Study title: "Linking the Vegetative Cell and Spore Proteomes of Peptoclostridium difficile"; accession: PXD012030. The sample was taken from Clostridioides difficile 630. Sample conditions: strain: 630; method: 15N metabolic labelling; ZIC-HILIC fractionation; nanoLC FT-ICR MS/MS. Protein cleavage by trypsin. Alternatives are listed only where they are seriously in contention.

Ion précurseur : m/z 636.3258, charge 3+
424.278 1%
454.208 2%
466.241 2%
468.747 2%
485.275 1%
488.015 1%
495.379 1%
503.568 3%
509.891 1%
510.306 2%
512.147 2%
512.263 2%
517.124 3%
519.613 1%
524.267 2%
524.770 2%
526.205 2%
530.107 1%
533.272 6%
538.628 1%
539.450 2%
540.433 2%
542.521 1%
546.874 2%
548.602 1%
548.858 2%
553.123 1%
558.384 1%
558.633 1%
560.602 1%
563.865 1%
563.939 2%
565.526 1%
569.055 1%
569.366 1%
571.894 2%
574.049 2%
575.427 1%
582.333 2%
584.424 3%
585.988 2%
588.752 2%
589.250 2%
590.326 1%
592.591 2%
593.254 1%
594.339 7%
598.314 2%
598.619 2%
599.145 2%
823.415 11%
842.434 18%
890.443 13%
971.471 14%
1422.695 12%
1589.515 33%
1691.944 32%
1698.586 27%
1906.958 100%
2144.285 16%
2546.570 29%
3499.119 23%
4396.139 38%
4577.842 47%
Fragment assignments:
p	1906.96
b7	842.43
b8	971.47
y11	1422.70
y6	823.42
y4	594.34
y8++	533.27
y8-H2O++ M+1	524.77
y7++	468.75
y3	466.24
y8-H2O++	524.27
b4	485.28
Best match: KLQDELDELNDKYQR
How sure: probable
Modified residues: none
Calculated mass: 1905.9432 Da
Precursor mass error: +6.5 ppm
Intensity explained: 35%
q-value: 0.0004
Order not fixed by the main ion series: K1-D4, E5-D7, N10-D11, Y13-R15